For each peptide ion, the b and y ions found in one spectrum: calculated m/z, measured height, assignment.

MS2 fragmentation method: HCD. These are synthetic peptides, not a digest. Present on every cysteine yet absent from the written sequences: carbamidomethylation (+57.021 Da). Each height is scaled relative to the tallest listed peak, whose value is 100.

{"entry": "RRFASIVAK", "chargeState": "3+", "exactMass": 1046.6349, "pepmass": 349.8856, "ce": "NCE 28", "mass": [147.113,157.108,159.113,215.655,218.150,230.643,266.161,309.677,313.210,317.218,366.219,368.224,415.753,430.302,451.272,460.278,517.334,531.315,588.372,618.347,731.431,735.440,830.500], "i": [32,2,1,1,15,1,1,34,1,4,86,1,100,1,40,30,1,1,1,1,11,1,3], "ann": ["y1","b2++","y3++","y4++","y2","b3++","b4++","b5++","b2","y3","b6++","y7++","b7++","y4","b8++","b3","y5","b4","y6","b5","b6","y7","b7"]}

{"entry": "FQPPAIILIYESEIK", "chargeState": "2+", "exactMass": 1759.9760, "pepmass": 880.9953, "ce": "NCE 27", "mass": [147.113,260.197,276.134,373.187,476.271,654.361,694.905,743.432,768.377,881.461,994.546,1107.630,1220.714,1291.751,1388.804,1485.856], "i": [1,1,7,1,1,1,1,100,2,3,2,2,1,1,3,15], "ann": ["y1","y2","b2","b3","y4","b6","y12++","y13++","y6","y7","y8","y9","y10","y11","y12","y13"]}

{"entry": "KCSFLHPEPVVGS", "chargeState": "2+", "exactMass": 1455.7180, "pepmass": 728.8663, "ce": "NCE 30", "mass": [106.050,163.071,262.140,289.133,387.192,458.261,500.239,548.766,584.803,598.300,636.317,647.834,676.345,684.356,773.376,821.415,934.499,999.472,1081.568,1168.600,1195.593,1294.661,1328.630], "i": [6,10,16,9,7,50,60,43,16,99,10,53,12,26,100,12,3,61,4,16,26,6,8], "ann": ["y1","y2","y3","b2","b6++","y5","b8++","b9++","y11++","b10++","b5","b11++","b12++","y7","b6","y8","y9","b8","y10","y11","b10","b11","y12"]}

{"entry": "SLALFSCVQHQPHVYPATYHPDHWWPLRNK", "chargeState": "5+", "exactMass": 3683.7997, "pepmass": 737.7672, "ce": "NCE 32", "mass": [147.113,201.123,261.156,272.160,314.200,385.245,407.240,417.257,500.280,530.341,532.313,550.276,568.809,572.284,627.394,639.988,674.849,694.343,727.366,743.379,753.370,802.904,805.403,813.473,824.910,850.406,875.434,893.775,896.092,910.953,936.462,959.479,969.484,999.552,1022.828,1041.011,1051.839,1052.496,1090.545,1100.861,1136.611,1207.601,1348.691,1485.750], "i": [6,100,9,81,9,10,3,2,4,3,1,2,14,2,74,3,25,5,3,6,5,2,3,20,2,3,6,5,4,3,3,31,4,10,4,16,8,15,6,5,12,11,15,2], "ann": ["y1","b2","y2","b3","y5++","b4","y6++","y3","y7++","y4","b5","y12+++","y8++","b10++","y5","y15+++","y10++","y16+++","y17+++","y11++","b13++","b14++","y19+++","y6","y12++","b22+++","y13++","y21+++","b23+++","y14++","y22+++","y15++","y23+++","y7","y24+++","y16++","y25+++","b26+++","y17++","y26+++","y8","y19++","y10","y11"]}

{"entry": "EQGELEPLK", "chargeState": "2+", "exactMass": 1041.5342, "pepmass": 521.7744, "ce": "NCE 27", "mass": [147.113,258.108,260.197,357.250,393.224,486.292,599.376,728.419,785.440], "i": [26,13,5,81,3,33,47,11,100], "ann": ["y1","b2","y2","y3","y7++","y4","y5","y6","y7"]}

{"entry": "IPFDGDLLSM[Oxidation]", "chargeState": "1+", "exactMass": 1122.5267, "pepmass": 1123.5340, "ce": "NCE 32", "mass": [166.053,211.144,253.085,358.213,366.169,473.239,479.253,530.261,594.280,645.288,651.302,758.372,766.329,871.456,913.397,958.488,1010.450], "i": [7,14,21,6,7,16,3,5,1,100,1,53,1,10,1,3,10], "ann": ["y1","b2","y2","b3","y3","b4","y4","b5","y5","b6","y6","b7","y7","b8","y8","b9","y9"]}

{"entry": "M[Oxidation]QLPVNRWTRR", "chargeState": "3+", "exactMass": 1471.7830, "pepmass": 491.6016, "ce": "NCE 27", "mass": [175.119,276.101,389.185,432.268,444.749,494.283,542.810,599.352,618.347,649.843,663.381], "i": [13,20,14,2,2,2,100,57,3,4,15], "ann": ["y1","b2","b3","y3","y6++","y7++","y8++","y9++","y4","b10++","y10++"]}

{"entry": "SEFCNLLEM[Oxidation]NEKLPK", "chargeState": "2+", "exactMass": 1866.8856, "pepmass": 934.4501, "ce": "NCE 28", "mass": [147.113,217.082,244.166,357.250,485.345,752.879,826.413,864.392,875.466,1004.508,1117.592,1344.719,1624.734], "i": [26,15,100,26,12,11,43,12,11,33,37,14,32], "ann": ["y1","b2","y2","y3","y4","y12++","y13++","b7","y7","y8","y9","y11","b13"]}